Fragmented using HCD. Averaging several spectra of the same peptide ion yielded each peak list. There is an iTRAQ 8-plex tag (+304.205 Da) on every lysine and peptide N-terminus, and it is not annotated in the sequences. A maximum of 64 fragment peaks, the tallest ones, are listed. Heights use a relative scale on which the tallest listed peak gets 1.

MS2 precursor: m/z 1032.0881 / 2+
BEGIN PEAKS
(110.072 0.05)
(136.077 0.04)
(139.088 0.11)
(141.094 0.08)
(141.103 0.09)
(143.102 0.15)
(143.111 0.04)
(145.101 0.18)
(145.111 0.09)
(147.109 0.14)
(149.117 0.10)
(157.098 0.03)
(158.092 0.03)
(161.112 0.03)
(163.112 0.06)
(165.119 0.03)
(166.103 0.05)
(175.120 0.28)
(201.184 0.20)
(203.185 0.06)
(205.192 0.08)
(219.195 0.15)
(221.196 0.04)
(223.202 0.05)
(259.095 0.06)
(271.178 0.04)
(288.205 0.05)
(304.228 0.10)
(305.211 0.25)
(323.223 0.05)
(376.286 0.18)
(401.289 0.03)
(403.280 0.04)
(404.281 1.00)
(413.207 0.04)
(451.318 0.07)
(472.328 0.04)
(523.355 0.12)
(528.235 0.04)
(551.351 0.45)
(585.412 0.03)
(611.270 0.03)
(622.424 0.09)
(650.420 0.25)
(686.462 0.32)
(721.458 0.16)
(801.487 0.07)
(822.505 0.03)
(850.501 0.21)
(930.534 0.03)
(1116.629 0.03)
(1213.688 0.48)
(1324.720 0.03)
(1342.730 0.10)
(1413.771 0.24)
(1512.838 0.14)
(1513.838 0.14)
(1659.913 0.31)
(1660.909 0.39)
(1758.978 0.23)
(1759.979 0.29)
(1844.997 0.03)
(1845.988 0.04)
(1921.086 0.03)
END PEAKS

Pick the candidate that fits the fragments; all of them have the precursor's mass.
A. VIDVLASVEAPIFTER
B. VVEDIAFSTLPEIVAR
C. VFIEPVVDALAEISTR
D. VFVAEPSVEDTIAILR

Candidate D. Matched fragment ions of the b and y series: 4 for A, 3 for B, 5 for C and 19 for D.

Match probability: 0.99
Peaks accounted for: 158.092 [y1-NH3] | 175.120 [y1] | 271.178 [y2-NH3] | 288.205 [y2] | 305.211 [cleaved tag] | 376.286 [a1] | 401.289 [y3] | 404.281 [b1] | 413.207 [int. EPSV] | 472.328 [y4] | 523.355 [a2] | 528.235 [int. PSVED] | 551.351 [b2] | 585.412 [y5] | 622.424 [a3] | 650.420 [b3] | 686.462 [y6] | 721.458 [b4] | 801.487 [y7] | 822.505 [a5] | 850.501 [b5] | 930.534 [y8] | 1116.629 [y10] | 1213.688 [y11] | 1324.720 [y12-H2O] | 1342.730 [y12] | 1413.771 [y13] | 1512.838 [y14] | 1513.838 [y14 iso1] | 1659.913 [y15] | 1660.909 [y15 iso1]